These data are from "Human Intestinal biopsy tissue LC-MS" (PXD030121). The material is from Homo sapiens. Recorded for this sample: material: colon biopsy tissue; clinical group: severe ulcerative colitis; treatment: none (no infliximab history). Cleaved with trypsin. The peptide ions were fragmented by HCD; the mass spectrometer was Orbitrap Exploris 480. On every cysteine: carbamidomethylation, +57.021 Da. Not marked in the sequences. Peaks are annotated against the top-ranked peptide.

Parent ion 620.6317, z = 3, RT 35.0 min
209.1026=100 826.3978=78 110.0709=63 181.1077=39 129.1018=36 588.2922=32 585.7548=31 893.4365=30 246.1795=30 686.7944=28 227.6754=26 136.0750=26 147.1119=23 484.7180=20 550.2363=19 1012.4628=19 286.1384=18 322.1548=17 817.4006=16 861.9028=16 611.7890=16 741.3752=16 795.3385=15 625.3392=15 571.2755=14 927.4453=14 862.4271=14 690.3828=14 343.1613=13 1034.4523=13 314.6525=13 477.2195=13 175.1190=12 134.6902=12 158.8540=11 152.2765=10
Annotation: 147.1119 y1 +K | 246.1795 y2 +V | 690.3828 y6 | 588.2922 y11^2 | 826.3978 y17^2 | 861.9028 y18^2 +A | 209.1026 b2 +HA | 571.2755 b6 | 286.1384 b6^2 | 314.6525 b7^2 +G | 343.1613 b8^2 +G | 484.7180 b11^2 +PGE | 550.2363 b12^2 +M | 585.7548 b13^2 +A | 686.7944 b15^2 +AM | 129.1018 y1-H2O | 817.4006 y17-H2O^2 | 181.1077 a2 | 477.2195 int. PGAHGG | 110.0709 H immonium
Matches:
1. HAPGAHGGPGEMAAMIEVK | high, 99%
Modifications: none
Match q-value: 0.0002
Organism: Homo sapiens
Observed mass: 1858.873 Da